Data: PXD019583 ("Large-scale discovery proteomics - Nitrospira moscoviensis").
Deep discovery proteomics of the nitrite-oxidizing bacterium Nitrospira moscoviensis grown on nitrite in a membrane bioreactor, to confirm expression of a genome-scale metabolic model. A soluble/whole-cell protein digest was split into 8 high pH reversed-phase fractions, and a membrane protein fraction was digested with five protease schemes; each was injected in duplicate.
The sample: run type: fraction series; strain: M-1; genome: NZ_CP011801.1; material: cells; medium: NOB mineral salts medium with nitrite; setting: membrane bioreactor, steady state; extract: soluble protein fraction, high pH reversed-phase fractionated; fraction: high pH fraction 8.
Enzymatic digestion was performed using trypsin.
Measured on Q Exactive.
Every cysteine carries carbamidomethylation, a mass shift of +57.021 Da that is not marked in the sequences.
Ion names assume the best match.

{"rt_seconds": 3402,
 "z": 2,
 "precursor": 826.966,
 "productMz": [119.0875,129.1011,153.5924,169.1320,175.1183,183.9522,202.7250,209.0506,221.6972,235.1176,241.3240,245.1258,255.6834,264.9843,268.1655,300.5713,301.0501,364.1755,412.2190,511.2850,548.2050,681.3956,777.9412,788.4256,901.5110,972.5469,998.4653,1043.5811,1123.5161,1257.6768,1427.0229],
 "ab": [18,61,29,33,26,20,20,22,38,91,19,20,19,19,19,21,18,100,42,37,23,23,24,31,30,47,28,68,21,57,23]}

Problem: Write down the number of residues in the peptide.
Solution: 16 residues long.

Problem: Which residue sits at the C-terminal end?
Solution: R (arginine).

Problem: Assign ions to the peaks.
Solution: a2 = 169.13, y1 = 175.12, b3 = 268.17, int. PAKD = 412.22, b5 = 511.29, b7 = 681.40, y7 = 788.43, y8 = 901.51, y9 = 972.55, y10 = 1043.58, y12 = 1257.68

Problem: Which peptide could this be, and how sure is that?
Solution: VPAKDVAALVQVETGR
Conf.: confident

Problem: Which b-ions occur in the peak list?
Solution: b3, b5 and b7.